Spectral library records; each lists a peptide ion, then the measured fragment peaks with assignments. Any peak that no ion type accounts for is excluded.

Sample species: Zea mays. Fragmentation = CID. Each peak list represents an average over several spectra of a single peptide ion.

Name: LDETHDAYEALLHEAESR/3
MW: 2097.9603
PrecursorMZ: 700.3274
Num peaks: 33
262.146 12 y2
364.662 23 y6 2+
421.205 17 y7 2+
459.200 12 b4
462.223 20 y4
513.265 15 y9 2+
537.714 9 b9 2+
568.262 12 a5
573.231 17 b10 2+
581.266 19 y15 3+
591.266 70 y5
596.260 10 b5
624.280 25 y16 3+
662.624 29 y17 3+
694.313 26 precursor-H2O 3+
694.834 12 y12 2+
711.284 20 b6
728.321 100 y6
752.347 26 y13 2+
754.841 11 b13 2+
755.342 14 b13 2+ 13C
782.320 19 b7
819.363 12 b14 2+
820.876 31 y14 2+
841.403 45 y7
871.396 16 y15 2+
919.403 17 b16 2+
935.922 10 y16 2+
954.488 13 y8
1025.516 12 y9
1074.421 18 b9
1145.460 28 b10
1258.541 13 b11
Probability correct: 99%